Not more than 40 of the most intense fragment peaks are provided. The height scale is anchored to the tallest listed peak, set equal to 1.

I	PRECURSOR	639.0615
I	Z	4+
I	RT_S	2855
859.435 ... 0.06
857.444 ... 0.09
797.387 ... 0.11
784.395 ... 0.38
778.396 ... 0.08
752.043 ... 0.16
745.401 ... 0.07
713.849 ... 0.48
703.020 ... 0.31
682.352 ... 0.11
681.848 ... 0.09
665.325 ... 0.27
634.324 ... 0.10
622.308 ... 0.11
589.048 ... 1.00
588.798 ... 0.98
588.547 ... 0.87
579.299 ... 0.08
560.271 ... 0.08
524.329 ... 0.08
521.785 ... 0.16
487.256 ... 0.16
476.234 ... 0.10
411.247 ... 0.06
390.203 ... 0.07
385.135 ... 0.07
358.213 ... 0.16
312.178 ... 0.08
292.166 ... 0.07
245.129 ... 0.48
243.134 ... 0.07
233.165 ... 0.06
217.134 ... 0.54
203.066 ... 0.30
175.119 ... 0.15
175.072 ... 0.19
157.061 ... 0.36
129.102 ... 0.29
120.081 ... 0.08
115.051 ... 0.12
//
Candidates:
#1 SDPFLEFYKPGDDGKWM[Oxidation]LVHR [99%]
Modifications: oxidation on M17; Intensity explained: 77%; Neutral mass: 2552.217 Da; Residues the ladder does not order: S1-D2, Y8-K9, G11-D12, G14-K15, W16-M17
Peak labels: {"y1": 175.119, "y2": 312.178, "y3": 411.247, "y4": 524.329, "y6": 857.444, "y8^2+": 521.785, "y9^2+": 579.299, "y11^2+": 665.325, "y12^2+": 713.849, "y12^3+": 476.234, "y14^2+": 859.435, "y15^3+": 622.308, "y17^3+": 703.020, "y18^3+": 752.043, "y19^3+": 784.395, "y19^4+": 588.547, "b2": 203.066, "b5": 560.271, "y12-CH4SO^2+": 681.848, "a2": 175.072, "internal PFL": 358.213, "internal PGDD": 385.135, "internal FLE": 390.203, "internal PFLE": 487.256, "internal PFLEF": 634.324, "internal PFLEFY": 797.387, "immonium F": 120.081, "y19^4+ isotope": 588.798, "y19^4+ 2nd isotope": 589.048, "y12-CH4SO^2+ isotope": 682.352}

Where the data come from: Origin (species): Homo sapiens. Proteins were digested with trypsin. The technique used to fragment the peptides was HCD.